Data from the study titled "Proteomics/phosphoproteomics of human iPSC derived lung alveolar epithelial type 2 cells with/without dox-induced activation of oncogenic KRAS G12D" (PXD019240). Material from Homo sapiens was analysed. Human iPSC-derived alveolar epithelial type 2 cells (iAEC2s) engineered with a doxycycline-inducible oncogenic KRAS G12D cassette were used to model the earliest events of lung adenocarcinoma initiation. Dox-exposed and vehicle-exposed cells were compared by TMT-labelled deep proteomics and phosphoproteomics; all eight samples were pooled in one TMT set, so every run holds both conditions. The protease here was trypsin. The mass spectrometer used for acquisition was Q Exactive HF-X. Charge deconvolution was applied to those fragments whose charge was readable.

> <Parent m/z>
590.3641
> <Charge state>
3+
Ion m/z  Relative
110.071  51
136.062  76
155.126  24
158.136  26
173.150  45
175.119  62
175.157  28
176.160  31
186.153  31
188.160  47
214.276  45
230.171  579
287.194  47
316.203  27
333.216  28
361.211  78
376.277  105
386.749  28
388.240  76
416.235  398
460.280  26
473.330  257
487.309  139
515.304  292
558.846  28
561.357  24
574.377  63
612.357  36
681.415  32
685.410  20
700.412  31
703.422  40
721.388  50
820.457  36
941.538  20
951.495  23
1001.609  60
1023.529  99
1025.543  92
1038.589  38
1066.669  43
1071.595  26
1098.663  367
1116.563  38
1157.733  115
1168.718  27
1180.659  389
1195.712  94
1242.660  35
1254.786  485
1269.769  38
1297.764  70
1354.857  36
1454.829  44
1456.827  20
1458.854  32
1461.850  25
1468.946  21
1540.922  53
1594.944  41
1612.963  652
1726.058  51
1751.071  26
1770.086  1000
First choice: (tmt)-GEVPPK(tmt)ETPK(tmt)
How sure: 0.99
Molecular formula: C72[13C]12H140N15[15N]3O22 | Share of listed intensity explained: 40% | Bond coverage: 8 of 9 | Taxon: Homo sapiens | Neutral mass: 1768.070 Da
Fragment matches: whole tag (230.171); b1+ (287.194); y1+ (376.277); a2+ (388.240); b2+ (416.235); y2+ (473.330); a3+ (487.309); b3+ (515.304); y3+ (574.377); b4+ (612.357); internal PPK(tmt)E (681.415); y4-H2O+ (685.410); y4+ (703.422); b6+ (1066.669); y6+ (1157.733); b7+ (1195.712); y7+ (1254.786)